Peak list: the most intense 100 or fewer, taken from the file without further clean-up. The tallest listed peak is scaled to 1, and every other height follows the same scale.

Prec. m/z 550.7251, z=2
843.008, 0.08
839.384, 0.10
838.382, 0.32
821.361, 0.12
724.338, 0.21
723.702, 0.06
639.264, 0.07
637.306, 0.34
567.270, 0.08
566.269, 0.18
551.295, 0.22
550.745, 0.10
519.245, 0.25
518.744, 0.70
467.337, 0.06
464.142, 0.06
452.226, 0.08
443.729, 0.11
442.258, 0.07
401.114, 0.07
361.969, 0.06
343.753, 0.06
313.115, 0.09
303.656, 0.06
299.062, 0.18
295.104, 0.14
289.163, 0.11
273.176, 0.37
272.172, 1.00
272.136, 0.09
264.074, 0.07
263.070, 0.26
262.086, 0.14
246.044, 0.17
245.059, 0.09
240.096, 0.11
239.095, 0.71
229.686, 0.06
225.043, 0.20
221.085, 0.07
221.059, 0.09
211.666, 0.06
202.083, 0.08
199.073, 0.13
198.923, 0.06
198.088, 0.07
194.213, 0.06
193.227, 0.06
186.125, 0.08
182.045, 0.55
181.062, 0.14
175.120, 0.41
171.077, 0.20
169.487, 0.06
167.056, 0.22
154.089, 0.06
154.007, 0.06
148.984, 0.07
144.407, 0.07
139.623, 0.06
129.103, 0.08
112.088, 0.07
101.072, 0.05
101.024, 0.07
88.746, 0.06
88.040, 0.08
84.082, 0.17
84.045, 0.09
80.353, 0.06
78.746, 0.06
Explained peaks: 175.12 = y1+; 289.16 = y2+; 452.23 = y3+; 566.27 = y4+; 637.31 = y5+; 724.34 = y6+; 838.38 = y7+; 263.07 = b2+; 464.14 = b4+; 272.14 = y2-NH3+; 821.36 = y7-NH3+; 199.07 = b2-CH4SO+; 245.06 = b2-H2O+; 313.12 = b3-CH4SO+; 88.04 = a1+; 112.09 = Imm-R-NH3; 264.07 = b2+ isotope; 567.27 = y4+ isotope; 839.38 = y7+ isotope
Assignment: DM[Oxidation]NSANYNR
Reliability: 99%
Next best: none found
Mods: oxidation on M2
Calculated monoisotopic mass: 1099.4353 Da
Precursor mass error: +0.3 ppm
Explained intensity: 27%
Bond coverage: 7 of 8
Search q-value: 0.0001
From protein: Microsomal triglyceride transfer protein (MTTP, A0A671WSL7)
Residues: 636-644
Precursor neutral mass: 1099.436 Da
Residues the ladder does not order: D1-M2

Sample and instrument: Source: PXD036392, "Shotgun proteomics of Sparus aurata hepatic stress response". The sample material stems from Sparus aurata. Protein cleavage by trypsin. Spectra were acquired on Q Exactive.